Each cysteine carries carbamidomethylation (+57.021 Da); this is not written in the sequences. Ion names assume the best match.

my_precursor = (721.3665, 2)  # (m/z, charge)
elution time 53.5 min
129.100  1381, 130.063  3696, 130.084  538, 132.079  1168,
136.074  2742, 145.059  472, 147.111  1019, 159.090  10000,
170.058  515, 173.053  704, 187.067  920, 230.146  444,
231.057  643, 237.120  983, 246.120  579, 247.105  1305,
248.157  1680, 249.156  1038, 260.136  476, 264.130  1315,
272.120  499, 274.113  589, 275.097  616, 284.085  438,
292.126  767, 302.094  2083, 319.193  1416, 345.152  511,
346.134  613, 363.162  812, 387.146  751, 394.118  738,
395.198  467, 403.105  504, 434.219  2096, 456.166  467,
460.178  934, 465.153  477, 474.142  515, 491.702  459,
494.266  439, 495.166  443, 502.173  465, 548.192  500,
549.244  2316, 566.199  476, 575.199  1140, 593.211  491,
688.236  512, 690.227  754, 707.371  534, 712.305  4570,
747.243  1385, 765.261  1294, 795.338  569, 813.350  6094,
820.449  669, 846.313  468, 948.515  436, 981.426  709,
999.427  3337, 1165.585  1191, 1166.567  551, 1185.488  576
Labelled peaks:
m/z 136.074: Y immonium
m/z 249.156: a_2
m/z 395.198: y_3
m/z 494.266: y_4
m/z 707.371: y_6
m/z 820.449: y_7
m/z 948.515: y_8
Best candidate: LYGCQLNVVYGR [good, 90%]
Chemical formula: C64H100N18O18S; Calculated monoisotopic mass: 1440.7184 Da; Precursor error: +0.1 ppm; Share of listed intensity explained: 8%; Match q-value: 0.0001; Order not shown by the fragments: L1-C4, N7-V8, Y10-R12

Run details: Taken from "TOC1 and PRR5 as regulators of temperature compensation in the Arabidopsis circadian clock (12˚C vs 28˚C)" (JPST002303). Species sampled: Arabidopsis thaliana. Cleavage enzyme: trypsin. Peptides were fragmented with HCD and the spectra were recorded on Orbitrap Exploris 480.